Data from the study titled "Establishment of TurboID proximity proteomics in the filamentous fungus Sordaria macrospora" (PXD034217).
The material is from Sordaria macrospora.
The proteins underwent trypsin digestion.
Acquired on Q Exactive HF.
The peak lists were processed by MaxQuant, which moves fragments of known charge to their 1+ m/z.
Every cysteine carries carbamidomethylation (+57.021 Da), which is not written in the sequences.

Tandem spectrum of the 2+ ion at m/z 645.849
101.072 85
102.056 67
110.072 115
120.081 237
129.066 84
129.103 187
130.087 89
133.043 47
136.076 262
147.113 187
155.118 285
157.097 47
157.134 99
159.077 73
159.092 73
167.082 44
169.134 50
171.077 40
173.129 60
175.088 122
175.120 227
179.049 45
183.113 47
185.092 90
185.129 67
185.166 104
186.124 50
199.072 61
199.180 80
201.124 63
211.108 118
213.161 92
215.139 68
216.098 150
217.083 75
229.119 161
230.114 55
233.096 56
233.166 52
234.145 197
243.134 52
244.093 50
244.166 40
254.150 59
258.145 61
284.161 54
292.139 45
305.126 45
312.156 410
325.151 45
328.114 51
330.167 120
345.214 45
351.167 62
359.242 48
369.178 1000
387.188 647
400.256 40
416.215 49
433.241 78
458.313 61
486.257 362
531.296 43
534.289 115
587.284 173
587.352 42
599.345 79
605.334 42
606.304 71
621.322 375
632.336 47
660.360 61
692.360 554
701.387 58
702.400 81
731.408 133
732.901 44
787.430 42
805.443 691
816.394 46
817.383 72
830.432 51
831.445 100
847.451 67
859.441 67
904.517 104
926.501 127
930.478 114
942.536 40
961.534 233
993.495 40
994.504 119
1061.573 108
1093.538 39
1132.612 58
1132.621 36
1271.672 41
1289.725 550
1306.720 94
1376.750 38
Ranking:
- [Formyl]-VTTGVLASTQASK 90%
Intensity explained: 53% | Protein match: ABC transporter domain-containing protein (SMACR_05099, A0A8S8ZWU8) | Protein's organism: Sordaria macrospora | Precursor neutral mass: 1289.683 Da | Order not fixed by the main ion series: V1-T2, Q10-A11
Assignments: immonium Q at 101.072 | y1-H2O at 129.103 | y1-NH3 at 130.087 | y1 at 147.113 | int. GV at 157.097 | int. LA-CO at 157.134 | int. TG at 159.077 | int. LA at 185.129 | int. VL-CO at 185.166 | a2 at 201.124 | b2-H2O at 211.108 | int. VL at 213.161 | b2 at 229.119 | int. TQ at 230.114 | y2 at 234.145 | int. TGV at 258.145 | b3-H2O at 312.156 | b3 at 330.167 | b4-H2O at 369.178 | b4 at 387.188 | y4-NH3 at 416.215 | y4 at 433.241 | b5 at 486.257 | y5 at 534.289 | b6 at 599.345 | y6 at 621.322 | y7 at 692.360 | y8-H2O at 787.430 | y8 at 805.443 | y9 at 904.517 | y10 at 961.534